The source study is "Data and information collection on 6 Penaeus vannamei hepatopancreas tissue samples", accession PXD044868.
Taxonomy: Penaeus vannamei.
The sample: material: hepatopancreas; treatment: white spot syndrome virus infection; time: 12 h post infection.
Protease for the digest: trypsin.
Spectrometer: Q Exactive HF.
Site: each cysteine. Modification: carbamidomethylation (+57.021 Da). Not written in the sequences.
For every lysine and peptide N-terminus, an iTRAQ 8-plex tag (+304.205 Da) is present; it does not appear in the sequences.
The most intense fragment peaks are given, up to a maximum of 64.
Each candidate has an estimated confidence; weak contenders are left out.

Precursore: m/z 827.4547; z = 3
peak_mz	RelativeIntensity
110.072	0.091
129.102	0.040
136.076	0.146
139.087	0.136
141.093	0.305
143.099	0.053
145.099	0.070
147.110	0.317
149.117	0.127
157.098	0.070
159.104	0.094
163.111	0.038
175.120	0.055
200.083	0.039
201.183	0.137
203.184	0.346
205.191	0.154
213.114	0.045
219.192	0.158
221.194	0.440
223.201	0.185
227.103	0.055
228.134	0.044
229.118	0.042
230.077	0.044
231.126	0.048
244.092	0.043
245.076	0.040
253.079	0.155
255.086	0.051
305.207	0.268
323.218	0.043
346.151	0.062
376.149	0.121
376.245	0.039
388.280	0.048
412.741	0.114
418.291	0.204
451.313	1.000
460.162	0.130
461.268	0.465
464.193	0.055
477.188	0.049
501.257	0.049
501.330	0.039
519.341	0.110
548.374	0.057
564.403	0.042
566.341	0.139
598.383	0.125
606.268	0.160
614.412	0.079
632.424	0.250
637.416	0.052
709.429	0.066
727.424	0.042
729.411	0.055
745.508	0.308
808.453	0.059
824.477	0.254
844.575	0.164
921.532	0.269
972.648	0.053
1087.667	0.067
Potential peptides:
  LTIIVQDENDNPPEFK | 0.99
Modifications: only the fixed ones
Precursor error: +0.1 ppm
Bond coverage: 11 of 15
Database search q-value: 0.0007
Observed mass: 2479.342 Da
Specificity: one end was not made by the enzyme
Stretches of unproven order: Q6-D7, E8-N11
Peak annotations:
451.313 → y1
598.383 → y2
727.424 → y3
824.477 → y4
412.741 → y4 2+
921.532 → y5
461.268 → y5 2+
418.291 → b1
519.341 → b2
632.424 → b3
745.508 → b4
844.575 → b5
1087.667 → b7
501.330 → b2-H2O
614.412 → b3-H2O
227.103 → internal PE
228.134 → internal VQ
230.077 → internal ND
244.092 → internal QD
245.076 → internal DE